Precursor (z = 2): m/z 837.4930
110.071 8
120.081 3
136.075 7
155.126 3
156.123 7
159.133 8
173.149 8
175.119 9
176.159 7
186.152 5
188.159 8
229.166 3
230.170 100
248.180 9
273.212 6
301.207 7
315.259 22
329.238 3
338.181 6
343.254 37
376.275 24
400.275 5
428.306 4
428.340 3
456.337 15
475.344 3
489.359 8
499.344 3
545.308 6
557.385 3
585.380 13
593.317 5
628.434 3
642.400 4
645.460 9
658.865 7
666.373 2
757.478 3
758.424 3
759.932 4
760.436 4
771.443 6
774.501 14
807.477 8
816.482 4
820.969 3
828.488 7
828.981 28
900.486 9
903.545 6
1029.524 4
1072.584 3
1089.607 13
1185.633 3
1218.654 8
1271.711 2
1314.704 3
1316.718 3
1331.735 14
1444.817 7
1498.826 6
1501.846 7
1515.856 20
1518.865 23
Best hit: [+229.1629]-LLEGEEERLK[+229.1629], probability 99%
Formula: C68[13C]8H130N16[15N]2O23
Calculated mass: 1672.9765 Da
Error: -3.0 ppm
Matched intensity: 63%
Cleavages seen: 9 of 9
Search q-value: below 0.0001
Order not shown by the fragments: none
Labelled peaks:
  230.170 intact tag
  315.259 a1
  343.254 b1
  376.275 y1
  428.340 a2
  456.337 b2
  489.359 y2
  545.308 y7^2+
  557.385 a3
  585.380 b3
  593.317 b8^2+
  628.434 y3-NH3
  642.400 b4
  645.460 y3
  666.373 y9^2+
  757.478 y4-NH3
  771.443 b5
  774.501 y4
  828.488 parent-H2O^2+
  828.981 parent-NH3^2+
  900.486 b6
  903.545 y5
  1029.524 b7
  1072.584 y7-NH3
  1089.607 y7
  1185.633 b8
  1218.654 y8
  1314.704 y9-NH3
  1331.735 y9

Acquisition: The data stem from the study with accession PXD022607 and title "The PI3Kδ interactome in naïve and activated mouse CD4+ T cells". The sample was taken from Mus musculus. Streptavidin pull-down of p110δ-AviTag or control from lysates; in-gel trypsin digestion; TMT10plex labelling; high-pH reversed-phase fractionation; nLC-MS/MS on Q Exactive Plus with HCD. Recorded for this sample: material: CD4+ T cell blasts; extract: streptavidin affinity purification; mixed: p110δ-AviTag vs control pull-down, unstimulated vs TCR-stimulated. The protease here was trypsin. Spectra from Q Exactive Plus, fragmentation method HCD.